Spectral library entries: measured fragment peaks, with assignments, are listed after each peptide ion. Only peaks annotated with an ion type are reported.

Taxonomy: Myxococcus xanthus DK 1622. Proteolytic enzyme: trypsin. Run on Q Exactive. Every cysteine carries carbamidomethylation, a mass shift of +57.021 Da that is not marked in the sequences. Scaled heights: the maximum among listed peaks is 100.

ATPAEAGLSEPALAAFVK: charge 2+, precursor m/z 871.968
120.081|36 imm. F,
129.102|36 y1-18,
130.086|8 y1-17,
141.102|31 int. PA-28,
147.113|18 y1,
169.097|60 int. PA,
173.092|8 b2,
201.086|6 int. AE,
201.124|8 int. LS,
246.181|16 y2,
252.133|10 b3-18,
270.145|9 b3,
298.140|100 int. PAE,
341.183|9 b4,
369.176|48 int. PAEA,
393.248|10 y3,
424.257|8 int. PALAA,
426.198|10 int. PAEAG,
452.213|17 b5-18,
464.286|18 y4,
523.251|6 b6-18,
535.321|20 y5,
539.281|10 int. PAEAGL,
785.927|31 y16(2+),
816.495|71 y8,
945.539|19 y9,
1032.567|69 y10,
1145.660|8 y11,
1202.681|76 y12,
1273.709|46 y13,
1402.753|23 y14,
1473.792|9 y15
ID confidence: high, 99%